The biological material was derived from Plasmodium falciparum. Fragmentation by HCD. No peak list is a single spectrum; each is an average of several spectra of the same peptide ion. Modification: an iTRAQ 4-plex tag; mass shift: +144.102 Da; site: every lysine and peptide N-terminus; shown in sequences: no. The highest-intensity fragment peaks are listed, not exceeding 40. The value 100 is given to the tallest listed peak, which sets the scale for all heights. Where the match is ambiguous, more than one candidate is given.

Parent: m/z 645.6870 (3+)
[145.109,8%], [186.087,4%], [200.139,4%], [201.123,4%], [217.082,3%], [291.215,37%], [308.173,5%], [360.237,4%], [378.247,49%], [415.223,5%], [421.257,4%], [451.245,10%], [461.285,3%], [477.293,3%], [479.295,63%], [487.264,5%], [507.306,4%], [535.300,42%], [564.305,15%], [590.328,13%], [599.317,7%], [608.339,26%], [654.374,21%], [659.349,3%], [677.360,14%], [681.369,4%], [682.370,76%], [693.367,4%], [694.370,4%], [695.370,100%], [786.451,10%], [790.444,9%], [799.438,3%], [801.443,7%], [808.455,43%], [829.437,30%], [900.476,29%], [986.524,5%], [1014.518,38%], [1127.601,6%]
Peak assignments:
mz,ion
145.109,whole tag
186.087,int AN
201.123,int LS
217.082,int SE
291.215,y1
308.173,b1
360.237,y2-H2O
378.247,y2
421.257,b2
461.285,y3-H2O
479.295,y3
507.306,a3
535.300,b3
590.328,y4-H2O
608.339,y4
654.374,a4
677.360,y5-H2O
682.370,b4
695.370,y5
790.444,y6-H2O
801.443,a5
808.455,y6
829.437,b5
900.476,b6
986.524,a7
1014.518,b7
1127.601,b8
Best candidate: YLNFFANILSETSK
Confidence: secure
Calculated mass: 1934.0393 Da
Explained intensity: 89%
Backbone bonds with an ion: 13 of 13
Residues whose order the peaks leave open: none